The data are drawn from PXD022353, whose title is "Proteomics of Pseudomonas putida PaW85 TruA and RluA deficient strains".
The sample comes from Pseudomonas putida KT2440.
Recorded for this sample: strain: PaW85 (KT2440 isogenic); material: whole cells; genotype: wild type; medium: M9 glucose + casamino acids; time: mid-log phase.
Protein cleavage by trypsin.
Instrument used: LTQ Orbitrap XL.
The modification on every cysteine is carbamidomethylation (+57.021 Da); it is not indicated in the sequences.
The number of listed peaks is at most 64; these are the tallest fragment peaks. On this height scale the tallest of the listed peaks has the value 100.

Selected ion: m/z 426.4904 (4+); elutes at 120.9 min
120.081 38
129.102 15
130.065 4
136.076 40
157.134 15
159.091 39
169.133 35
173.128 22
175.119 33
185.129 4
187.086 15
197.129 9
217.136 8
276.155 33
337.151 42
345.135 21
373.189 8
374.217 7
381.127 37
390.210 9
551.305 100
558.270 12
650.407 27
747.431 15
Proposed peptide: PFQQGLLATPVPAHAR
Chance of being right: 0.90
Next best: n/a
Mods: none
Mass error: +0.6 ppm
Share of listed intensity explained: 54%
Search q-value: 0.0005
Measured neutral mass: 1701.932 Da
Peak identities:
120.081 38 immonium F
129.102 15 ?
130.065 4 ?
136.076 40 ?
157.134 15 int LA-CO
159.091 39 ?
169.133 35 int PV-CO
173.128 22 ?
175.119 33 y1
185.129 4 int LA
187.086 15 ?
197.129 9 int PV
217.136 8 a2
276.155 33 y5^2
337.151 42 ?
345.135 21 ?
373.189 8 b3
374.217 7 y7^2
381.127 37 ?
390.210 9 ?
551.305 100 y5
558.270 12 b5
650.407 27 ?
747.431 15 y7